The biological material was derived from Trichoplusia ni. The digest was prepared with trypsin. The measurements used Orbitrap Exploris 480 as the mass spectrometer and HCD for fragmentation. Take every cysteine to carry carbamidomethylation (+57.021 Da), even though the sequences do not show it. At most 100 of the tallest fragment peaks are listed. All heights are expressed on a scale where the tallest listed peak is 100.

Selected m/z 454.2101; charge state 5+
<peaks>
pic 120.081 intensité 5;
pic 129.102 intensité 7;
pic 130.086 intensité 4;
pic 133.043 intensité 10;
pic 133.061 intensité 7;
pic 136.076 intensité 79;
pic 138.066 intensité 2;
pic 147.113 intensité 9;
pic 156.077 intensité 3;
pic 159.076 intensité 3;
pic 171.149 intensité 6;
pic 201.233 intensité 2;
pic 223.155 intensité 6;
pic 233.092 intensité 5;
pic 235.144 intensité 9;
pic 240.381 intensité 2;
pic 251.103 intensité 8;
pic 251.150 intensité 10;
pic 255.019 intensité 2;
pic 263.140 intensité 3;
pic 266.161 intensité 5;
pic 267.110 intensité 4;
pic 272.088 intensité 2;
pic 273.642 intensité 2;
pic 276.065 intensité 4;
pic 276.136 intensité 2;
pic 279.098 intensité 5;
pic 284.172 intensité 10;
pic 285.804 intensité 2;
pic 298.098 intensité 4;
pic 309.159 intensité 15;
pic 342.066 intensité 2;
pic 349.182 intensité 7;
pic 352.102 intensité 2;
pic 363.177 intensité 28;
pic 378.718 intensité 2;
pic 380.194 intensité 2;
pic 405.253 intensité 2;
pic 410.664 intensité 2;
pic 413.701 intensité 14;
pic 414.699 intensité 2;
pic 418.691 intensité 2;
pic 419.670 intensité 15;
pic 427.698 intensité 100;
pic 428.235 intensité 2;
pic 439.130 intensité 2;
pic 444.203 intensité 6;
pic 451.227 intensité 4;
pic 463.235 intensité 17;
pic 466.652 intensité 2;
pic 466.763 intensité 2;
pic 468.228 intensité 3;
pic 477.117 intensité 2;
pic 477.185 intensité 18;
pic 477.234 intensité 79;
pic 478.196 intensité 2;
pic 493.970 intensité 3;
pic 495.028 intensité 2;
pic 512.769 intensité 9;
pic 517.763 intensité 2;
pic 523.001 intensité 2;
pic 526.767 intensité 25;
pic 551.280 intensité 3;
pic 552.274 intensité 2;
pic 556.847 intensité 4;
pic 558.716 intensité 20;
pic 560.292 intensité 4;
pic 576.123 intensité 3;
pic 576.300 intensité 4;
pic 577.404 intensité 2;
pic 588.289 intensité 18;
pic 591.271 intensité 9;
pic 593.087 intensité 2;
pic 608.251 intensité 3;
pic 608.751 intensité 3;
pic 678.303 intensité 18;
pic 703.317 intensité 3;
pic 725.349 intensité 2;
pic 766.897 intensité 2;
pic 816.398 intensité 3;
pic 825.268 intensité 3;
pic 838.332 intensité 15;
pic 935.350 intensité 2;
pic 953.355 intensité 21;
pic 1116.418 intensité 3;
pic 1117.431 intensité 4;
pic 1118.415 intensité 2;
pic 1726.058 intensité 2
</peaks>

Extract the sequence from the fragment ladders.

The neutral mass of the precursor (m/z 454.2101, 5+) is 2266.014 Da.

y-ion ladder, read starting at the C-terminus, from H2O plus a proton (19.018):
y1 147.113: +128.095 = K
y2 284.172: +137.059 = H
y3 444.203: +160.031 = C(+57.02)
y4 591.271: +147.068 = F
y5 678.303: +87.032 = S
y6 838.332: +160.029 = C(+57.02)
y7 953.355: +115.023 = D
y8 1116.418: +163.063 = Y
Mass difference, last y ion to MH+: 1150.60 = a gap (residues unknown)

b ladder (N-terminus first), start = proton (1.007):
b2 251.150: +250.143 = a gap, perhaps H + L/I
b3 380.194: +129.044 = E
b4 451.227: +71.033 = A
b5 588.289: +137.062 = H
b6 725.349: +137.060 = H

b 725.349 plus y 1116.418 differs from the neutral mass plus two protons by 426.26 = a gap (residues unknown)

These singly charged ions give only part of the sequence: {250.143}EAHH{426.26}YDCSFCHK.

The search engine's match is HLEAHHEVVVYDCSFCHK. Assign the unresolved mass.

250.143: HL, 250.143 by calculation
426.26: EVVV, 426.248 by calculation
The peptide's calculated mass is 2266.005 Da.

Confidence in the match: almost certain
Interpreted peaks: 120.081 [immonium F]; 129.102 [y1-H2O]; 130.086 [y1-NH3]; 133.043 [immonium C(cam)]; 136.076 [immonium Y]; 147.113 [y1]; 223.155 [a2]; 235.144 [int. VY-CO]; 251.103 [int. YD-CO]; 251.150 [b2]; 263.140 [int. VY]; 266.161 [y2-H2O]; 267.110 [int. HE]; 276.065 [int. DC]; 279.098 [int. YD]; 284.172 [y2]; 298.098 [int. CH]; 363.177 [b6++]; 380.194 [b3]; 410.664 [y6-H2O++]; 418.691 [b7-H2O++]; 419.670 [y6++]; 427.698 [b7++]; 439.130 [int. YDC]; 444.203 [y3]; 451.227 [b4]; 468.228 [b8-H2O++]; 477.185 [y7++]; 477.234 [b8++]; 517.763 [b9-H2O++]; 526.767 [b9++]; 558.716 [y8++]; 560.292 [a5]; 576.300 [b10++]; 588.289 [b5]; 591.271 [y4]; 608.251 [y9++]; 608.751 [y9++ isotope]; 678.303 [y5]; 725.349 [b6]; 838.332 [y6]; 935.350 [y7-H2O]; 953.355 [y7]; 1116.418 [y8]; 1117.431 [y8 isotope]